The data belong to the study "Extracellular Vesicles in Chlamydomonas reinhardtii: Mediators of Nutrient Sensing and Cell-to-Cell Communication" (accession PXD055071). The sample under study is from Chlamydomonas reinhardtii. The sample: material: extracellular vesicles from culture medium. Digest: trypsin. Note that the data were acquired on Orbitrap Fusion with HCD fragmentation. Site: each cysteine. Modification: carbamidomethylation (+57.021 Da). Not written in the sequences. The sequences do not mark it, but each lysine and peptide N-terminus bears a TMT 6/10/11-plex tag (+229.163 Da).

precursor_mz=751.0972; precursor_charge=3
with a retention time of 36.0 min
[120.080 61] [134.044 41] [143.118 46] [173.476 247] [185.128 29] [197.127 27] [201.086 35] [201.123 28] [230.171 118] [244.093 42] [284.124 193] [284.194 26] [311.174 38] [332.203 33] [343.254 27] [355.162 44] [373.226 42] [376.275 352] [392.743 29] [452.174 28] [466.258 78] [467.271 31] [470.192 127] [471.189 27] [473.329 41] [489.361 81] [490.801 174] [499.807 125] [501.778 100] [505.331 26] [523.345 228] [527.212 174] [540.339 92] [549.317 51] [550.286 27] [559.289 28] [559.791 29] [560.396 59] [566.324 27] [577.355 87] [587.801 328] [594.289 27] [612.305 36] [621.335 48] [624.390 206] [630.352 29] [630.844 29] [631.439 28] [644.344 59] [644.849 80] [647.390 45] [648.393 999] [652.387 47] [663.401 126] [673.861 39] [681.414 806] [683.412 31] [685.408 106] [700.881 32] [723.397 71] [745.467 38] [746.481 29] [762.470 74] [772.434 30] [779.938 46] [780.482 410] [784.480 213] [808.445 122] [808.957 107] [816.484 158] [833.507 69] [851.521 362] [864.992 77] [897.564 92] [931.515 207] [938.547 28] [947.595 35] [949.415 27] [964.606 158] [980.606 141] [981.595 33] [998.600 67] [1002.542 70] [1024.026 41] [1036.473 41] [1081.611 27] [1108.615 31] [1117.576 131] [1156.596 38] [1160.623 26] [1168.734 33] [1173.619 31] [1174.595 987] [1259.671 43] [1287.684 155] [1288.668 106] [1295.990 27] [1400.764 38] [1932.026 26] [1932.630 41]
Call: ISFAPADADGILAVGTFK 0.99
Modified residues: only the fixed ones; Formula: C99[13C]8H169N21[15N]2O29; Theoretical neutral mass: 2250.2666 Da; Mass error: +1.4 ppm; Matched intensity: 61%; Backbone bonds with an ion: 15 of 17; Observed mass: 2250.270 Da
Peak labels: {"b4": 648.39, "b10": 1174.60, "y4": 681.41, "y5": 780.48, "y6": 851.52, "y1": 376.28, "y2": 523.35, "b7": 931.52, "y3": 624.39, "internal PAD": 284.12, "internal PADADG": 527.21, "b6": 816.48, "y7": 964.61, "b11": 1287.68, "b9": 1117.58, "internal PADAD": 470.19, "y4-H2O": 663.40, "tag ion": 230.17, "b3": 577.36, "y5-H2O": 762.47, "b8": 1002.54, "y6-H2O": 833.51, "immonium F": 120.08, "internal APAD": 355.16, "internal ADG": 244.09, "b12": 1400.76, "b10-H2O": 1156.60, "y4-H2O++": 332.20, "internal LA": 185.13, "b1": 343.25, "y2-H2O": 505.33}